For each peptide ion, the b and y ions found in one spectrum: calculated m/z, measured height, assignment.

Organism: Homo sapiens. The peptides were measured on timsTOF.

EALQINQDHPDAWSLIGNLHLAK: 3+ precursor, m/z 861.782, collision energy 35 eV
1219.1166 4626 <b22++>
1192.1295 5024 <y21++>
1135.5874 3632 <y20++>
1127.0560 6318 <b20++>
1071.5582 4179 <y19++>
1065.6415 2289 <y10>
1049.5011 2934 <b9>
1015.0161 1891 <y18++>
978.6095 3432 <y9>
957.9947 2189 <y17++>
916.4523 3432 <b16++>
865.5254 2885 <y8>
803.3682 3632 <b14++>
797.4152 3830 <b7>
767.9225 3432 <y14++>
759.8522 9999 <b13++>
752.4413 3979 <y7>
695.4199 2488 <y6>
626.3641 6567 <y11++>
555.3137 3235 <b5>
468.2929 1940 <y4>
442.2296 2685 <b4>
331.2340 4428 <y3>
314.1711 1891 <b3>

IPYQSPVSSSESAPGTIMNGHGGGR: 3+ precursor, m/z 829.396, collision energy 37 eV
1614.7289 2013 <y17>
1333.6271 2152 <b13>
1262.5900 2709 <b12>
1175.5579 2152 <b11>
1153.5531 3680 <y12>
1071.0021 6317 <b21++>
1056.9900 3124 <y22++>
1056.5004 3957 <y11>
999.4789 4166 <y10>
992.9607 3611 <y21++>
959.4833 3055 <b9>
949.4447 5555 <y20++>
872.4512 2569 <b8>
785.4192 4166 <b7>
785.3471 4653 <y8>
686.3508 4859 <b6>
656.3148 4722 <y14++>
654.3066 5206 <y7>
577.2802 9999 <y12++>
540.2637 2709 <y6>
502.2660 4653 <b4>
483.2422 6735 <y5>
374.2074 3957 <b3>

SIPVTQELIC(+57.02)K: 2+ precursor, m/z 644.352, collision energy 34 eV
1087.5817 9355 <y9>
990.5289 4311 <y8>
891.4604 9999 <y7>
868.4775 5043 <b8>
790.4128 8442 <y6>
662.3542 7983 <y5>
533.3116 8529 <y4>
420.2275 7612 <y3>
307.1435 7431 <y2>
298.1761 6147 <b3>

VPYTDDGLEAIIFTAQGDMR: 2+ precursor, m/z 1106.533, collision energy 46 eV
1636.7999 2353 <y15>
1535.7628 3921 <b14>
1521.7729 4902 <y14>
1287.6467 3921 <b12>
1174.5626 2353 <b11>
1151.5878 2876 <y10>
1061.4786 5883 <b10>
1038.5037 2418 <y9>
990.4415 3464 <b9>
925.4196 3791 <y8>
861.3989 6142 <b8>
778.3512 4052 <y7>
748.3148 2614 <b7>
691.2933 2418 <b6>
677.3035 8036 <y6>
606.2664 5815 <y5>
576.2664 3659 <b5>
478.2079 5097 <y4>
421.1864 9999 <y3>
360.1918 8564 <b3>
306.1594 4575 <y2>